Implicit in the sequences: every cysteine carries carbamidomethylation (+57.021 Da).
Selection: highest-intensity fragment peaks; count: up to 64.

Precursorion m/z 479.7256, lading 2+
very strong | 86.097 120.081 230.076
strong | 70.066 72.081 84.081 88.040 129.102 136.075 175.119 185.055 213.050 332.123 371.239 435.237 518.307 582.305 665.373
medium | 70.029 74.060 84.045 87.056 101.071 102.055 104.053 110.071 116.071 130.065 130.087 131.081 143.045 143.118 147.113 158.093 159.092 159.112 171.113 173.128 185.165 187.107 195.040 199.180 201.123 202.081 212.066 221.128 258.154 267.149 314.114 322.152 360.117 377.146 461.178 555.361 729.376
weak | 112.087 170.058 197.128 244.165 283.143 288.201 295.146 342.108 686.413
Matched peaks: imm(F) 120.081; imm(L/I) 86.097; b2 230.076; y3 435.237; y4-CH4SO 518.307; y3-CH4SO 371.239; y1 175.119; y4 582.305; y5-CH4SO 665.373; a1 88.040; b2-NH3 213.050; y2 322.152; a2 202.081; y5 729.376; b2-H2O 212.066; b3-NH3 360.117; imm(N) 87.056; b3 377.146; y2-CH4SO 258.154; y1-NH3 158.093; imm(M) 104.053; y4-NH3 2+ 283.143; imm(R-NH3) 112.087
Proposed sequence: DNFFIM(ox)R (99%)
Chemical formula: C43H63N11O12S; Matched intensity: 60%; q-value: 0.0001; From protein: Uncharacterized protein (A0A7M7Q3P4); Location: 929-935; Taxon: Nasonia vitripennis; Measured neutral mass: 957.437 Da; Order not fixed by the main ion series: D1-N2

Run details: Organism of origin: Nasonia vitripennis. Digestion: trypsin. Run on Q Exactive HF.